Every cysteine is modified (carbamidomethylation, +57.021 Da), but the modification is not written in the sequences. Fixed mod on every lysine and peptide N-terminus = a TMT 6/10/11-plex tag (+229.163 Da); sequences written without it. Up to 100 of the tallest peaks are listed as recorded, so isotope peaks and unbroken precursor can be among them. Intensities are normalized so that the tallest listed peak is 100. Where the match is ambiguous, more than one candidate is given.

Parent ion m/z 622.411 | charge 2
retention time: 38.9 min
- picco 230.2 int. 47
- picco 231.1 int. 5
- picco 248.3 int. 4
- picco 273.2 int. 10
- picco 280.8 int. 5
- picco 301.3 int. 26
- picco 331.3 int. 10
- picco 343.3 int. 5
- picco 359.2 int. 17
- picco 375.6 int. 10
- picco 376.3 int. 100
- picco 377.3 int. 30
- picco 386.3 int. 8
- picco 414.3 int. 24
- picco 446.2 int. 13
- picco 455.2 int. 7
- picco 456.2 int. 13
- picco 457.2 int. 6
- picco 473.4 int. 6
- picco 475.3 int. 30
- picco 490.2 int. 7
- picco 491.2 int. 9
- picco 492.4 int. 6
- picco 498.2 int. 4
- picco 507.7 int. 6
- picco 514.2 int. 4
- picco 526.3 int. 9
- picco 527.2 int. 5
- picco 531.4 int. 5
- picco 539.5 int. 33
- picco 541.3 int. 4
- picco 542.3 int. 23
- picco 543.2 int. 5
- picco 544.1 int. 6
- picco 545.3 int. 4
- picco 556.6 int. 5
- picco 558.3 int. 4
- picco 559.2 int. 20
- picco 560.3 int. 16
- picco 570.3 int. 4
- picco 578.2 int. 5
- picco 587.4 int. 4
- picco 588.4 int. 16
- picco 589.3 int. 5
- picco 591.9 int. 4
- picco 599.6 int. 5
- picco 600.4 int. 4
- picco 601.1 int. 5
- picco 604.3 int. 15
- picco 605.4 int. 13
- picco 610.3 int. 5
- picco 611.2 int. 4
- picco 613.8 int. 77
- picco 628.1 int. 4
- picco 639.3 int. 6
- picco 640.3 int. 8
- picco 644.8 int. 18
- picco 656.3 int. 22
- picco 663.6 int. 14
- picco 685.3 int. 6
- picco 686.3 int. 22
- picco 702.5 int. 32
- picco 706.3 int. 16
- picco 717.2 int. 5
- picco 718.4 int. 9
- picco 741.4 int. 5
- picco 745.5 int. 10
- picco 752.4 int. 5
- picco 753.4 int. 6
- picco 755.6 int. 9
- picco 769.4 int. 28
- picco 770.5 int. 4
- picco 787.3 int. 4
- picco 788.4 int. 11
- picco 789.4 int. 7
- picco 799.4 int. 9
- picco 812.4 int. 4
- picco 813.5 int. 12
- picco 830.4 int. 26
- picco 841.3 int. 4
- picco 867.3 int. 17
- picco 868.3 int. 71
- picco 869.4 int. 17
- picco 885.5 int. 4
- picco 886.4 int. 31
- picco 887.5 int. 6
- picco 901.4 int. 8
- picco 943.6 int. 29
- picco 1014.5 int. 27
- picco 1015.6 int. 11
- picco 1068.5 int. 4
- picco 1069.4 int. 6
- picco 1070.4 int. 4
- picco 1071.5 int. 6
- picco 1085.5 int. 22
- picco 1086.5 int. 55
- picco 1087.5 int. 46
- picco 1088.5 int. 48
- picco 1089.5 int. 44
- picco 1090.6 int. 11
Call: ALQNLVK - high
PTMs: only the fixed ones; Elemental formula: C51[13C]8H104N12[15N]2O14; Share of listed intensity explained: 42%; Bonds covered: 6 of 6; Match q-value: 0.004; Protein's organism: Homo sapiens; Termini: one end was not made by the enzyme; Residues whose order the peaks leave open: none
What each peak is:
mz,ion
376.3,y1
613.8,p-H2O++
868.3,b6
702.5,y4
377.3,y1 isotope
475.3,y2
943.6,y6
769.4,b5
830.4,y5
301.3,b1
414.3,b2
542.3,b3
656.3,b4
869.4,b6 isotope
359.2,y1-NH3
588.4,y3
813.5,y5-NH3
273.2,a1
386.3,a2
639.3,b4-NH3
543.2,b3 isotope
589.3,y3 isotope
752.4,b5-NH3
514.2,a3
770.5,b5 isotope

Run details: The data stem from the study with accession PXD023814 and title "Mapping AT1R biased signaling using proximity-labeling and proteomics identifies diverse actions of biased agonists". The analysed material came from Homo sapiens. Conditions of this sample: material: cells (streptavidin-enriched proximity-labeled proteins); genotype: doxycycline-inducible AT1R-APEX overexpression; extract: biotin-streptavidin enrichment; method: TMT multiplexed labeling, Orbitrap. Digestion was done with trypsin. Fragmented by CID. Expect fragment mass errors of up to 0.5 m/z.